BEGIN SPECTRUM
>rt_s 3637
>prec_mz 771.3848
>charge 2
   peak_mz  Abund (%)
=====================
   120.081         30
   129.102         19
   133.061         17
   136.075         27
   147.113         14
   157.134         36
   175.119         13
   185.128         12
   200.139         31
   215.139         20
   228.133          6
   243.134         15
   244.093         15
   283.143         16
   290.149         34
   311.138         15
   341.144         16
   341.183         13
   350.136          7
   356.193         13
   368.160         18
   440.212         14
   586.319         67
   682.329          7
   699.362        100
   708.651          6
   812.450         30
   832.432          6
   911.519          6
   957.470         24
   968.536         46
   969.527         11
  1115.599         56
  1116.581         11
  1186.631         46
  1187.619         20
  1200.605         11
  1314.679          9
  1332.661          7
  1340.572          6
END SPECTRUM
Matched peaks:
ion	m/z
y1 +K	147.11
y5	586.32
y8 +ANW	957.47
b2 +AL	185.13
y1-18	129.10
a2	157.13
Proposed sequence: ALGDDLANWPQDVK - 0.90
Mods: none | Elemental formula: C68H104N18O23 | Calculated mass: 1540.7522 Da | Precursor error: +1.9 ppm | Explained intensity: 20% | Cleavages seen: 4 of 13 | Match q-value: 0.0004 | Protein: Uncharacterized protein LOC408421 (408421, A0A7M7RBU2) | Species: Apis mellifera | Precursor neutral mass: 1540.755 Da | Residues the ladder does not order: A1-L2, G3-L6, A7-W9, P10-V13
Apparently also in the isolation window: NIQAFGVIPGC(+57.02)PIR (2+, m/z 771.42): y1 175.12, b2 228.13, b3 356.19, y6 699.36, y7 812.45, y8 911.52, y9 968.54, y10 1115.60

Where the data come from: Sample from Apis mellifera. Protease used: trypsin. Data acquired on Q Exactive.